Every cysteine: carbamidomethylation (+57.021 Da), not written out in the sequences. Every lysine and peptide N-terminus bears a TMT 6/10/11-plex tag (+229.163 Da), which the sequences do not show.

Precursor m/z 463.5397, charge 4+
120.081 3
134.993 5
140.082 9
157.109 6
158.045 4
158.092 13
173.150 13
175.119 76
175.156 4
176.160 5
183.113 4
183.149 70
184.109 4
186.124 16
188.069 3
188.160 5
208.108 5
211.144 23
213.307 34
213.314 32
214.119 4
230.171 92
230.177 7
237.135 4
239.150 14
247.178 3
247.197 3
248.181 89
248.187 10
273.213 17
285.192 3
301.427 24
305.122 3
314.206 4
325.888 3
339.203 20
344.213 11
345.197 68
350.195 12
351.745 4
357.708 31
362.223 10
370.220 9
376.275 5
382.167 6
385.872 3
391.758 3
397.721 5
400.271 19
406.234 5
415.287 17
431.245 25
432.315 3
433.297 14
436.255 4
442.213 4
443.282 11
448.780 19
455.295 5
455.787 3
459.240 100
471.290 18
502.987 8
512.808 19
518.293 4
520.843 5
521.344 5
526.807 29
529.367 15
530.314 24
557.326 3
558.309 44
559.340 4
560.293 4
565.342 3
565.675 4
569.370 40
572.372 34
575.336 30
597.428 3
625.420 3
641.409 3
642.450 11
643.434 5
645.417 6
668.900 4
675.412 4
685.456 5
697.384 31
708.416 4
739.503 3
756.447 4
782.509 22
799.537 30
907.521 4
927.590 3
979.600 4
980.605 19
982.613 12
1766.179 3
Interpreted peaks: b2 at 459.24 | whole tag at 230.17 | y1 at 175.12 | internal PL-CO at 183.15 | b1 at 345.20 | b3 at 558.31 | y8^2 at 569.37 | y3-NH3 at 572.37 | b4-NH3 at 697.38 | b4^2 at 357.71 | y5 at 799.54 | b8^2 at 575.34 | b7^2 at 526.81 | a2 at 431.25 | a3 at 530.31 | internal PL at 211.14 | y5-NH3 at 782.51 | internal PLQ at 339.20 | y5^2 at 400.27 | internal GK at 415.29 | internal NV-CO at 186.12 | y1-NH3 at 158.09 | internal NVR at 370.22 | y11^3 at 502.99 | y1-H2O at 157.11 | b5-NH3^2 at 397.72 | y7^2+i at 521.34 | b5^2 at 406.23 | y7^2 at 520.84 | y4-NH3 at 685.46 | b7-NH3^2 at 518.29 | internal PLQP at 436.26 | b6-NH3 at 907.52 | b2-NH3 at 442.21 | y4^2 at 351.75 | internal NV at 214.12 | y5-NH3^2 at 391.76 | internal PLGK at 625.42 | y6-NH3^2 at 455.79 | y6 at 927.59
Ranked matches:
* DNVRPLQPLGKR	confident
Modified residues: only the fixed ones; Elemental formula: C76[13C]8H145N23[15N]2O21; Theoretical neutral mass: 1850.1256 Da; Error: +2.2 ppm; Bond coverage: 9 of 11; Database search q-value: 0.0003; From protein: Carbonic anhydrase 4 (Ca4, Q64444); Taxon: Mus musculus

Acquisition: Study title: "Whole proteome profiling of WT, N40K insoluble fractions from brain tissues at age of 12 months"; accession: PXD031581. The specimen is from Mus musculus. Experimental condition: run type: fraction series; material: hippocampus; time: 12 months of age; extract: RIPA-insoluble fraction (8 M urea, 2% SDS); tmt mix: wild type and N40K transgenic; fraction: 15. Digestion was done with trypsin. Mass spectrometer Q Exactive HF, fragmentation HCD.